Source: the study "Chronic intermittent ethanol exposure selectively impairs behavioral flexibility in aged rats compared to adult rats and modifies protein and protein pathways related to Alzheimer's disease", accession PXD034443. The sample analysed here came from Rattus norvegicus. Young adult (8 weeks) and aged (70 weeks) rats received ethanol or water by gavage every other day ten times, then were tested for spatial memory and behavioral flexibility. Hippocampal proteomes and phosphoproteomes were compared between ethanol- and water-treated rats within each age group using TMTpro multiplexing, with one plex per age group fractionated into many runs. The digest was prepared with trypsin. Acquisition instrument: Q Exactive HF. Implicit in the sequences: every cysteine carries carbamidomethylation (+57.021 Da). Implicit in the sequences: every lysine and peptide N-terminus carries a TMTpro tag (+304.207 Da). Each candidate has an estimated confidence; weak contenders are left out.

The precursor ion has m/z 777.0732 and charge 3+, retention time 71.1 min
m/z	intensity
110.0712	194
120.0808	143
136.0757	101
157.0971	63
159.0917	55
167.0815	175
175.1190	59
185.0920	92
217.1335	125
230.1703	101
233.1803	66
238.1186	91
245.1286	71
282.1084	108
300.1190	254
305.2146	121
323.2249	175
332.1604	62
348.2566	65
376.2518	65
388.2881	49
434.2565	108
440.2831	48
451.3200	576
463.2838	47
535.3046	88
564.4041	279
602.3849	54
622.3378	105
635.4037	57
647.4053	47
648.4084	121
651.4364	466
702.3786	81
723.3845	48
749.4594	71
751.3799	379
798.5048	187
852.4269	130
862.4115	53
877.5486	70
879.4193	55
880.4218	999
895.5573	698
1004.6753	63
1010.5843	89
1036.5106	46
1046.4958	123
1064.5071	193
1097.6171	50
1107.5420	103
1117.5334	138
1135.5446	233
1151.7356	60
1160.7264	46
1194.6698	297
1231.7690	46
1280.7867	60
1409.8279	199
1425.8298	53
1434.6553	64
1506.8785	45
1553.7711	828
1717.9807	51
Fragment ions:
- Imm-F, 120.0808
- int. PS-CO, 157.0971
- int. PS-H2O, 167.0815
- int. PS, 185.0920
- int. PF-CO, 217.1335
- int. PF, 245.1286
- int. PSD-H2O, 282.1084
- int. PSD, 300.1190
- tag ion, 305.2146
- int. PFS, 332.1604
- b1, 434.2565
- y1, 451.3200
- b2, 535.3046
- y2, 564.4041
- b3, 622.3378
- y3, 651.4364
- a4, 723.3845
- b4, 751.3799
- y4, 798.5048
- a5, 852.4269
- b5-H2O, 862.4115
- y5-H2O, 877.5486
- b5, 880.4218
- y5, 895.5573
- y6, 1010.5843
- a7, 1036.5106
- b7-H2O, 1046.4958
- b7, 1064.5071
- y7, 1097.6171
- a8, 1107.5420
- b8-H2O, 1117.5334
- b8, 1135.5446
- y8, 1194.6698
- b11, 1434.6553
Suggested sequence: ETSEEPSAPSDPFSLK
Estimated probability: 0.99
PTMs: only the fixed ones; Chemical formula: C90[13C]14H163N19[15N]4O36; Mass error: -0.2 ppm; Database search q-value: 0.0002; Measured neutral mass: 2328.198 Da; Residues the ladder does not order: P6-S7